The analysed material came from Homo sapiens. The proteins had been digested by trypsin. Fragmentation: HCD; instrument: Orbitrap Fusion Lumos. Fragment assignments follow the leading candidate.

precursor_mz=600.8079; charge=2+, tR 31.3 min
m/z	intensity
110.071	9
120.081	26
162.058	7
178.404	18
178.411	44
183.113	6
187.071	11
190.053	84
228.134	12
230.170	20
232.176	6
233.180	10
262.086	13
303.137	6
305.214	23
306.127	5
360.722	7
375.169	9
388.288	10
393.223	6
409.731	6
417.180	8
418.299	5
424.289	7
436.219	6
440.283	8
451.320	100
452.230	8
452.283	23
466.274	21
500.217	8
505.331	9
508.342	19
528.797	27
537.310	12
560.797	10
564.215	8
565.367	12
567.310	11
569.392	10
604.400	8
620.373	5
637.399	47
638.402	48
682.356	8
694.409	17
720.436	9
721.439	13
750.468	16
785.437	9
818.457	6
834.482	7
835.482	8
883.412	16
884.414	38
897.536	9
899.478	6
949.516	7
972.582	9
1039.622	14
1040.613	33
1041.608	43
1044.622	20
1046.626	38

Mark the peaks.
451.320 -> y1, 637.399 -> y2, 190.053 -> b1, 417.180 -> b4, 564.215 -> b5, 620.373 -> y2-NH3, 720.436 -> y3-CH4SO, 500.217 -> b5-CH4SO, 162.058 -> a1, 228.134 -> internal-VGA, 375.169 -> internal-VGAM(ox), 305.214 -> whole tag

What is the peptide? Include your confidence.
1) (ac)-M(ox)VGAM(ox)WK(tmtpro) 98%

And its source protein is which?
Probable serine carboxypeptidase CPVL (CPVL, Q9H3G5), residues 1 to 7.

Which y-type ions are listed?
y1 and y2.